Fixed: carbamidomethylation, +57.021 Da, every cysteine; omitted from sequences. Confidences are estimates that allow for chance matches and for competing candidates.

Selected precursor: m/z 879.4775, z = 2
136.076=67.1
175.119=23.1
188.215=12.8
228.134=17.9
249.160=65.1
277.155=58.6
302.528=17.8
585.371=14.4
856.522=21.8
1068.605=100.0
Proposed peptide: IYINADPDSALPIVTR 90%
PTMs: none | Molecular formula: C79H128N20O25 | Backbone bonds with an ion: 5 of 15 | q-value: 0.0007 | Order taken from the database: I1-Y2, I3-D6, P7-D8, S9-L11, P12-T15
Annotated peaks: 1068.605 = y10 | 136.076 = immonium Y | 249.160 = a2 | 277.155 = b2 | 175.119 = y1 | 856.522 = y8 | 228.134 = internal-IN | 585.371 = y5

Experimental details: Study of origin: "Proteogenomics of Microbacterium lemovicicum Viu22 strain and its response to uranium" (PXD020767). The biological material was derived from Microbacterium sp. LEw-1055. Sample details: strain: Viu22. For digestion, trypsin was used. Mass spectrometer: Q Exactive HF.